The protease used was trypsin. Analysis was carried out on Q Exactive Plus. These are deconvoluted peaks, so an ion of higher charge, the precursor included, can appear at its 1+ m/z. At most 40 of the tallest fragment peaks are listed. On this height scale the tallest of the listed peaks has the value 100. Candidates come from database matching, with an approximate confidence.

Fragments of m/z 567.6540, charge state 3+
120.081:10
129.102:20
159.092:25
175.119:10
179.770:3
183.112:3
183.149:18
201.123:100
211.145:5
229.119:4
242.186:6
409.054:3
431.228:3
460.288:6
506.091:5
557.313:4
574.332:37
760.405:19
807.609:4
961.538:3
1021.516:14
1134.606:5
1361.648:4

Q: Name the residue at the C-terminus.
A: R (arginine).

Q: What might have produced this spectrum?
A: DLPLKINFWNTALR
Probability correct: 99%

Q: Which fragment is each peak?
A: {"y1": 175.119, "y4": 460.288, "y5": 574.332, "y6": 760.405, "y8": 1021.516, "y9": 1134.606, "b2": 229.119, "y5-NH3": 557.313, "a2": 201.123, "LP-CO internal": 183.149, "LP internal": 211.145, "LK internal": 242.186, "Imm-F": 120.081, "Imm-W": 159.092}

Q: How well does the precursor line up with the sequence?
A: Referenced to the computed m/z of 567.6543, the error is -0.5 ppm.